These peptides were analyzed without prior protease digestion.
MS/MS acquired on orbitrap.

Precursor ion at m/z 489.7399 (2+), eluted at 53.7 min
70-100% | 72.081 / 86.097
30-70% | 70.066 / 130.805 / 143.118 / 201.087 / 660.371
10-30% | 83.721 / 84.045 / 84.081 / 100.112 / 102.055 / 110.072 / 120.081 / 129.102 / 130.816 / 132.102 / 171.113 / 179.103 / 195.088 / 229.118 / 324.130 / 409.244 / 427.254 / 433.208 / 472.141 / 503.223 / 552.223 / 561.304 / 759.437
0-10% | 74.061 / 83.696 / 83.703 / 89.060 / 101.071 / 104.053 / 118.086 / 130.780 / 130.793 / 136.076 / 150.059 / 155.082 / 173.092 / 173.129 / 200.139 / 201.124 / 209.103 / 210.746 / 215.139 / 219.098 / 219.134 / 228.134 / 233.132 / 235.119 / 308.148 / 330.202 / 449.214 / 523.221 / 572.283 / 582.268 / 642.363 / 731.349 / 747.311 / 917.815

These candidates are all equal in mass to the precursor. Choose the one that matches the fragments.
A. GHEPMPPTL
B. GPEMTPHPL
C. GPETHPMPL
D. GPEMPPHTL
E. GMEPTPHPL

A.

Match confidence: near certain, 99%
Ions assigned: immonium P at 70.07 | immonium T at 74.06 | immonium E-H2O at 84.05 | immonium L/I at 86.10 | immonium E at 102.06 | immonium M at 104.05 | immonium H at 110.07 | y1 at 132.10 | b2 at 195.09 | y2-H2O at 215.14 | b3 at 324.13 | y3 at 330.20 | y4-H2O at 409.24 | y4 at 427.25 | b5 at 552.22